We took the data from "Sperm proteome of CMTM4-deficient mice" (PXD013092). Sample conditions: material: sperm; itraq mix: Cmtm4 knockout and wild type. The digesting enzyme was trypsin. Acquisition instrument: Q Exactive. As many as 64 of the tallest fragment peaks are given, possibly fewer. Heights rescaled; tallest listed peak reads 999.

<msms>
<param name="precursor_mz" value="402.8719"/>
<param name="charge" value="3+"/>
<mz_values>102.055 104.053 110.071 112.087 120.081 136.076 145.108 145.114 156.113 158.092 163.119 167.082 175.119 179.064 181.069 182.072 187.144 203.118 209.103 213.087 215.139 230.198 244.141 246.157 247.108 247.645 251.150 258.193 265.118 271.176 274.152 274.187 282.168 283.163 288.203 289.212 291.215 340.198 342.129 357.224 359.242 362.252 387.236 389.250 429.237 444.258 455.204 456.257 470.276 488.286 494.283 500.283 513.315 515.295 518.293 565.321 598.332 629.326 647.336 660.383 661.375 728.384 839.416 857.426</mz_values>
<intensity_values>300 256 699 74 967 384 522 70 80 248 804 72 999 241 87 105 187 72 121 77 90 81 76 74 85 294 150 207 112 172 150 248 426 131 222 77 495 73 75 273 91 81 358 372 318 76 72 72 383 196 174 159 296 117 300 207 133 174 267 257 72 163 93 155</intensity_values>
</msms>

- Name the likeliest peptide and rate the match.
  {"[iTRAQ4plex]-HFMEETLR": 0.99}

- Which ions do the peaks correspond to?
  102.06 imm. E, 104.05 imm. M, 110.07 imm. H, 112.09 imm. R-17, 120.08 imm. F, 145.11 whole tag, 158.09 y1-17, 175.12 y1, 271.18 y2-17, 282.17 b1, 288.20 y2, 389.25 y3, 429.24 b2, 500.28 y4-18, 518.29 y4, 629.33 y5-18, 647.34 y5

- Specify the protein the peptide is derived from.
  Hyaluronidase-5 (Hyal5, Q812F3), residues 197 to 204.

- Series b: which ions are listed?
  b1 and b2.